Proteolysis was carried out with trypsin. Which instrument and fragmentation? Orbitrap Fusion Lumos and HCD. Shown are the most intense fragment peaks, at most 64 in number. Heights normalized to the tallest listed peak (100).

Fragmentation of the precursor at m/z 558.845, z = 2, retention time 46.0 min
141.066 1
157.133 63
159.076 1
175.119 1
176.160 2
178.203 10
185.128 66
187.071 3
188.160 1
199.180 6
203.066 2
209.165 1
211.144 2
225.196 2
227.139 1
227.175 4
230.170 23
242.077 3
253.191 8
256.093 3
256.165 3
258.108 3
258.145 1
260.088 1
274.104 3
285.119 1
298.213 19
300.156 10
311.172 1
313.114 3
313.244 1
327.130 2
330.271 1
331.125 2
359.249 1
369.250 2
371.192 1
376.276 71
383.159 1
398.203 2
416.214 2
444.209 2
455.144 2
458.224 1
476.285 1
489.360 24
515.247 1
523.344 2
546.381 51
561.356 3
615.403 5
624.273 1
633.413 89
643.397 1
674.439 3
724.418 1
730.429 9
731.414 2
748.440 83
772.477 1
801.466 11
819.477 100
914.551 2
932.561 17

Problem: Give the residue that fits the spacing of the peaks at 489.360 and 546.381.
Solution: Measured gap 57.021 versus residue mass 57.021: a match to glycine (G).

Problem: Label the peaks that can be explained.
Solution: 157.133 a2, 159.076 internal AD-CO, 185.128 b2, 187.071 internal AD, 199.180 internal LI-CO, 203.066 internal DS, 227.175 internal LI, 230.170 cleaved tag, 242.077 internal DSG-H2O, 256.093 internal ADS-H2O, 258.145 internal SGL, 260.088 internal DSG, 274.104 internal ADS, 298.213 b3, 300.156 internal IAD, 331.125 internal ADSG, 359.249 y1-NH3, 369.250 b4, 376.276 y1, 489.360 y2, 546.381 y3, 615.403 y4-H2O, 633.413 y4, 730.429 y5-H2O, 731.414 y5-NH3, 748.440 y5, 801.466 y6-H2O, 819.477 y6, 914.551 y7-H2O, 932.561 y7

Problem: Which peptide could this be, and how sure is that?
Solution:
1) ALIADSGLK[+229.1629], probability 0.99

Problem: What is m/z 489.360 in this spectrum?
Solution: The signal at m/z 489.360 corresponds to y2, namely the last 2 residues (LK), charge 1+.

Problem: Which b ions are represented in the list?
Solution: b2, b3 and b4.

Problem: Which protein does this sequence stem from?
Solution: Succinate--CoA ligase [ADP-forming] subunit beta, mitochondrial (Sucla2, Q9Z2I9), residues 418 to 426.

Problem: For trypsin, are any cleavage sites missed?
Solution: No site was missed.